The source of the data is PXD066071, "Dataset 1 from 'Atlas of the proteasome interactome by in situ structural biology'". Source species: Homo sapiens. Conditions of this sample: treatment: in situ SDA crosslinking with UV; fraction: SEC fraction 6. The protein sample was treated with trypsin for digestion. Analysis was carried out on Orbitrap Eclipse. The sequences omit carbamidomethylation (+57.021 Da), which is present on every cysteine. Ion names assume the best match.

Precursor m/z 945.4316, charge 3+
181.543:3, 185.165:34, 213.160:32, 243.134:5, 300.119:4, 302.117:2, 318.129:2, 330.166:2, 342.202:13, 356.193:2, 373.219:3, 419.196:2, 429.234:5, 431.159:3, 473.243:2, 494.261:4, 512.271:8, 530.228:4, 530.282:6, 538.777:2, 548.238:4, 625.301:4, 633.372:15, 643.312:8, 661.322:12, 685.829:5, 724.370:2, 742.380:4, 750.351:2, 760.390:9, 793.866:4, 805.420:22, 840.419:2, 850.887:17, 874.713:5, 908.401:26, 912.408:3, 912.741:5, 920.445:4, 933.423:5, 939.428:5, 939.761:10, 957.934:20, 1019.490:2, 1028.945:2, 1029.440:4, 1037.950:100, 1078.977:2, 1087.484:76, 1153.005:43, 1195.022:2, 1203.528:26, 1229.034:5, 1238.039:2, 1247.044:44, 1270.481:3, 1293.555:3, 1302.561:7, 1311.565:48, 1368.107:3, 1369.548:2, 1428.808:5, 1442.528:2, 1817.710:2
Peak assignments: 373.219 is y3 +PTR, 633.372 is y5 +FL, 805.420 is y7 +GD, 920.445 is y8 +N[+0.9840], 538.777 is y9^2+ +R, 685.829 is y11^2+ +YM, 750.351 is y12^2+ +E, 793.866 is y13^2+ +S, 850.887 is y14^2+ +N, 908.401 is y15^2+ +D, 1037.950 is y17^2+ +CV, 1087.484 is y18^2+ +V, 1153.005 is y19^2+ +M, 1203.528 is y20^2+ +T, 1247.044 is y21^2+ +S, 1311.565 is y22^2+ +E, 874.713 is y22^3+, 1368.107 is y23^2+ +L, 912.408 is y23^3+, 213.160 is b2 +VL, 342.202 is b3 +E, 429.234 is b4 +S, 530.282 is b5 +T, 661.322 is b6 +M, 760.390 is b7 +V, 1019.490 is b9 +CV, 356.193 is y3-17, 1028.945 is y17-18^2+, 1029.440 is y17-17^2+, 1078.977 is y18-17^2+, 1195.022 is y20-17^2+, 1238.039 is y21-18^2+, 1302.561 is y22-18^2+, 512.271 is b5-18, 643.312 is b6-18, 742.380 is b7-18, 185.165 is a2, 939.428 is prec-18^3+, 939.761 is prec-17^3+, 243.134 is LE internal, 300.119 is EST-18 internal, 318.129 is EST internal, 330.166 is LES internal, 419.196 is STMV internal, 473.243 is DFLP internal, 912.741 is y23^3+ isotope
Candidate: VLESTMVCVDNSEYMRN[+0.9840]GDFLPTR - 99%
Calculated monoisotopic mass: 2833.2721 Da; Precursor error: +0.3 ppm; Backbone bonds with an ion: 17 of 23; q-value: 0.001; Protein: 26S proteasome non-ATPase regulatory subunit 4 (PSMD4, P55036); Protein positions: 2-25; Organism: Homo sapiens; Precursor neutral mass: 2833.273 Da; Order not shown by the fragments: C8-V9, Y14-M15, G18-D19, F20-L21, P22-R24